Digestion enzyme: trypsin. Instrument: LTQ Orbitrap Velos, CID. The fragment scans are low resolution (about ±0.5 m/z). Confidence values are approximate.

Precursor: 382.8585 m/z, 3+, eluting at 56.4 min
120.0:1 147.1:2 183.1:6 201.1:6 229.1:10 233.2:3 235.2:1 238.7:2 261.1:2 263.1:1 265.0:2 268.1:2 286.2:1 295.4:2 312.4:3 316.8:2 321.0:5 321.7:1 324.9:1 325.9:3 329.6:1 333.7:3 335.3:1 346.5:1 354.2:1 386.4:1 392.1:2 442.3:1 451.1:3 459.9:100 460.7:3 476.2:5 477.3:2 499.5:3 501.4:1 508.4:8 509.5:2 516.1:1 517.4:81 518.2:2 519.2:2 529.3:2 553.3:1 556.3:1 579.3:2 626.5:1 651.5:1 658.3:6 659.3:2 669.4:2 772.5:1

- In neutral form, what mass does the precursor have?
  The expression (m/z − 1.00728) × 3 evaluates to 1145.554 Da.

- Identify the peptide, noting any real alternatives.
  {"LDFIEHMNK": "99%"}

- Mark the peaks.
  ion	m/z
y7 2+	459.9
y8 2+	517.4
b2	229.1
y8-H2O 2+	508.4
y5	658.3
a2	201.1
y2	261.1
y5 iso1	659.3

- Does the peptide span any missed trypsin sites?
  The peptide contains none.

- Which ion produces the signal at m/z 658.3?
  What appears at m/z 658.3 is y5, namely the last 5 residues (EHMNK), charge 1+.

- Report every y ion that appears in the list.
  y2, y5, y7 and y8.

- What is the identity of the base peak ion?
  The peak at m/z 459.9 is assigned to y7 2+, which represents the last 7 residues (FIEHMNK), charge 2+.